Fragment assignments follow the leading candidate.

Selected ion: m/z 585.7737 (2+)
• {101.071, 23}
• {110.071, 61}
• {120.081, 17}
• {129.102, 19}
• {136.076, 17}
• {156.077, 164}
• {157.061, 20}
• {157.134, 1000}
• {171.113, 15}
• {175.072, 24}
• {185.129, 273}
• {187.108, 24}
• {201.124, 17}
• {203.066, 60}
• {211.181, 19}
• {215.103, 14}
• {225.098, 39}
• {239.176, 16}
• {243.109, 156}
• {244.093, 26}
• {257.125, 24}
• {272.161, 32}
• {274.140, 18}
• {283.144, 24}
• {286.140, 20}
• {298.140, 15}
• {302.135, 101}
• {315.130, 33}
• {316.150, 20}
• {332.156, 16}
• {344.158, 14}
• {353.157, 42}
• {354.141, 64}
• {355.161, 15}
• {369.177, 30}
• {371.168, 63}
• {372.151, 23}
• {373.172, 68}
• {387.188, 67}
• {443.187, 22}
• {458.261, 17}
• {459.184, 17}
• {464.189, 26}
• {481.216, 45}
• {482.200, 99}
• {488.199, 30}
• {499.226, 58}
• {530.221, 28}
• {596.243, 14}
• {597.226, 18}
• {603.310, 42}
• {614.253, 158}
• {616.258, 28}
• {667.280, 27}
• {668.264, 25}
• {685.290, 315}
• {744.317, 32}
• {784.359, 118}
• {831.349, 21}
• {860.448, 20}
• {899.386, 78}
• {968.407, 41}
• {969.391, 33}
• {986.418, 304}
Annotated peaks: 156.077 = y1 +H, 243.109 = y2 +S, 371.168 = y3 +Q, 499.226 = y4 +Q, 614.253 = y5 +D, 685.290 = y6 +A, 784.359 = y7 +V, 899.386 = y8 +D, 986.418 = y9 +S, 185.129 = b2 +AI, 272.161 = b3 +S, 387.188 = b4 +D, 225.098 = y2-H2O, 353.157 = y3-H2O, 354.141 = y3-NH3, 481.216 = y4-H2O, 482.200 = y4-NH3, 596.243 = y5-H2O, 597.226 = y5-NH3, 667.280 = y6-H2O, 668.264 = y6-NH3, 968.407 = y9-H2O, 969.391 = y9-NH3, 369.177 = b4-H2O, 157.134 = a2, 171.113 = internal-VA, 175.072 = internal-SD-CO, 187.108 = internal-DV-CO, 201.124 = internal-IS, 203.066 = internal-SD, 215.103 = internal-DV, 244.093 = internal-DQ, 257.125 = internal-QQ, 286.140 = internal-DVA, 298.140 = internal-ISD-H2O, 302.135 = internal-SDV, 315.130 = internal-ADQ, 316.150 = internal-ISD, 344.158 = internal-QQS, 372.151 = internal-DQQ, 373.172 = internal-SDVA, 443.187 = internal-ADQQ, 459.184 = internal-DQQS, 101.071 = immonium Q, 110.071 = immonium H
Assignment: AISDVADQQSH (confidence 99%)
Molecular formula: C47H75N15O20
Precursor mass error: +1.3 ppm
Peptide ends: one end was not made by the enzyme
Residues whose order the peaks leave open: A1-I2

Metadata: The proteins underwent trypsin digestion. Fragmentation type: HCD.